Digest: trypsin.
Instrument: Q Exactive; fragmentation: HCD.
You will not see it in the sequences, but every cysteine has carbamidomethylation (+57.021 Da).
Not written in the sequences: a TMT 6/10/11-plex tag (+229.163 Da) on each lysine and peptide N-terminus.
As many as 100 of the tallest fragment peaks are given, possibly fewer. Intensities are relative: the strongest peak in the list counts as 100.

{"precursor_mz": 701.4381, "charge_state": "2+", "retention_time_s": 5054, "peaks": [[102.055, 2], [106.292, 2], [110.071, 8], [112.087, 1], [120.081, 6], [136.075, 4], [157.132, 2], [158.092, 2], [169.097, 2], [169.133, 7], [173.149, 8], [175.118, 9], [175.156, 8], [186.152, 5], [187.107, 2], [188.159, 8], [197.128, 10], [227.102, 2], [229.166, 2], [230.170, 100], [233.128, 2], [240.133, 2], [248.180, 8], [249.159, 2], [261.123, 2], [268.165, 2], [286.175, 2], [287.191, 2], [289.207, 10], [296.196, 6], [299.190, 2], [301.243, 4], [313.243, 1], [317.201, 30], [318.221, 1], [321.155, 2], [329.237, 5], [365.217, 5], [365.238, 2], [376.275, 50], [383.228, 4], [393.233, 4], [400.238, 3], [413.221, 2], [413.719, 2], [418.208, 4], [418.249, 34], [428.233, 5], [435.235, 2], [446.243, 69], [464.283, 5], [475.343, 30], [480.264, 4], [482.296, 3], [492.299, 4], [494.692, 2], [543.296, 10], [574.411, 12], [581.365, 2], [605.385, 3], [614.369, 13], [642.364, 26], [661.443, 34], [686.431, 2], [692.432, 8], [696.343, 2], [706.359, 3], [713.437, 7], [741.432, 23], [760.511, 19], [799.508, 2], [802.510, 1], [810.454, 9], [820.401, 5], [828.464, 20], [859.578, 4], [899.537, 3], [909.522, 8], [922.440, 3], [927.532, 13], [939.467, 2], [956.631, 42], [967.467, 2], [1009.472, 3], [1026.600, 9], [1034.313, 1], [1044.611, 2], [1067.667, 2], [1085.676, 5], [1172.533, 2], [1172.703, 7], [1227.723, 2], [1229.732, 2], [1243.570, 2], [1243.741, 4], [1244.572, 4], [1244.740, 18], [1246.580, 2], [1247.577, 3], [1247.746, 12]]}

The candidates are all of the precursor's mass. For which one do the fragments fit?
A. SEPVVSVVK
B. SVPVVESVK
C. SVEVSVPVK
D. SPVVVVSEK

(A)
The number of matched b and y ions is 16 for A, 6 for B, 6 for C and 4 for D.

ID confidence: confident, 99%
Marked peaks: 230.170 is intact tag | 446.243 is b2 | 376.275 is y1 | 956.631 is y7 | 661.443 is y4 | 418.249 is a2 | 475.343 is y2 | 317.201 is b1 | 642.364 is b4 | 741.432 is b5 | 828.464 is b6 | 760.511 is y5 | 614.369 is a4 | 927.532 is b7 | 574.411 is y3 | 289.207 is a1 | 543.296 is b3 | 197.128 is internal PV | 1026.600 is b8 | 810.454 is b6-H2O | 909.522 is b7-H2O | 692.432 is prec-H2O 2+ | 169.133 is internal PV-CO | 713.437 is a5 | 296.196 is internal PVV | 428.233 is b2-H2O | 1085.676 is y8 | 859.578 is y6 | 383.228 is internal PVVS | 899.537 is a7 | 482.296 is internal PVVSV | 268.165 is internal VVS-H2O | 169.097 is internal VS-H2O | 1067.667 is y8-H2O | 102.055 is imm E | 187.107 is internal VS | 286.175 is internal VVS | 227.102 is internal EP | 581.365 is internal PVVSVV